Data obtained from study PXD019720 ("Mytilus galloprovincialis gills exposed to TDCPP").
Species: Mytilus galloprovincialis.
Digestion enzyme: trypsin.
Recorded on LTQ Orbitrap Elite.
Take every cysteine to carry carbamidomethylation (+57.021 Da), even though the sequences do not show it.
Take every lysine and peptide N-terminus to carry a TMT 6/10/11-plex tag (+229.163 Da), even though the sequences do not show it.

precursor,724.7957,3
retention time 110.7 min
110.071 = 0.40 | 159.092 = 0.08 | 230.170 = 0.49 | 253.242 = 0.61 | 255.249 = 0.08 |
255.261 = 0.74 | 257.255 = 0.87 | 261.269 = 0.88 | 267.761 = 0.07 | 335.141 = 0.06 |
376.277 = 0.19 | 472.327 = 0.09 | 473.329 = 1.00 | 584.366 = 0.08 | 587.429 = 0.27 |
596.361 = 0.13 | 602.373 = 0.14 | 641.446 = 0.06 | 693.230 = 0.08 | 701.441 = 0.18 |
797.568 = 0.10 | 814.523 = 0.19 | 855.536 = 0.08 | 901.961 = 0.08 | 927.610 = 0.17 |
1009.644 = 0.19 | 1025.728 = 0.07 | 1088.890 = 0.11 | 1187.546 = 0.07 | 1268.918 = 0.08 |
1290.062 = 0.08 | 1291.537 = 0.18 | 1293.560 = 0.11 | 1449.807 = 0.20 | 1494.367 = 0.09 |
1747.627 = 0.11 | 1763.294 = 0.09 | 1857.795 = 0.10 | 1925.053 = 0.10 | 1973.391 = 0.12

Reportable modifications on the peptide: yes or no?
No.

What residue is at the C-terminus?
That is lysine (K).

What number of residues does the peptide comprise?
Length: 13 residues.

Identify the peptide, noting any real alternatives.
KPLPDHVIIVEPK, 99%

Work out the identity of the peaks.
{"110.071": "imm(H)", "230.170": "whole tag", "376.277": "y1", "473.329": "y2", "584.366": "y3-H2O", "587.429": "b1", "602.373": "y3", "701.441": "y4", "797.568": "b3", "814.523": "y5", "927.610": "y6", "1009.644": "b5"}

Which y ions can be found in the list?
y1, y2, y3, y4, y5 and y6.